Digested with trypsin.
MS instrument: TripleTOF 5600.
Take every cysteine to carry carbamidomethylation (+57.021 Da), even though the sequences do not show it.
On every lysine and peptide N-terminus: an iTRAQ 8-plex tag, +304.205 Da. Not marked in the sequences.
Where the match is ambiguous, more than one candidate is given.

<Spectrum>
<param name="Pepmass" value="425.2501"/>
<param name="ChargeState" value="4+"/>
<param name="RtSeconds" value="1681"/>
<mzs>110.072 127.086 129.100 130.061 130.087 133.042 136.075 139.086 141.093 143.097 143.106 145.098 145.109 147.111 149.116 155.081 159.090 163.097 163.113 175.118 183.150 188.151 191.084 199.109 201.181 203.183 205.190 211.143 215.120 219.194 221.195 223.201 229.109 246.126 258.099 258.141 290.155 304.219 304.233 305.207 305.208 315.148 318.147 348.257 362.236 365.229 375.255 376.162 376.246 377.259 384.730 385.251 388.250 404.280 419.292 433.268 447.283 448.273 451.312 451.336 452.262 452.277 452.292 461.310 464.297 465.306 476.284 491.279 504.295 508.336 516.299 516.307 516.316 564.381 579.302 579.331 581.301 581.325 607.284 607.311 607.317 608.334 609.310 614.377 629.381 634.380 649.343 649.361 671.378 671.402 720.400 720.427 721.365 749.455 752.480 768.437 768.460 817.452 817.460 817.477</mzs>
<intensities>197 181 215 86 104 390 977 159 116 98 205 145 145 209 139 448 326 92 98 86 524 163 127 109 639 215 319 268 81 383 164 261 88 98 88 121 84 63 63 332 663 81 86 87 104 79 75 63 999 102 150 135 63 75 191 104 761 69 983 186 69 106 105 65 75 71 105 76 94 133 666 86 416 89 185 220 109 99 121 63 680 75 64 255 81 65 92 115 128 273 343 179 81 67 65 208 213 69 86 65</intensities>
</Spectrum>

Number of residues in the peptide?
10 residues in total.

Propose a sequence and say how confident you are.
AACLPLPGYK - confident, 99%

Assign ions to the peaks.
376.246 b1 | 451.312 y1 | 136.075 immonium Y | 447.283 b2 | 607.317 b3 | 133.042 immonium C(cam) | 720.400 b4 | 671.402 y3 | 614.377 y2 | 579.331 a3 | 768.460 y4 | 419.292 a2 | 384.730 y4^2+ | 348.257 a1 | 817.452 b5

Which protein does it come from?
Lymphocyte cytosolic protein 1 (LCP1, A0ABI7ZKA3), residues 164 to 173.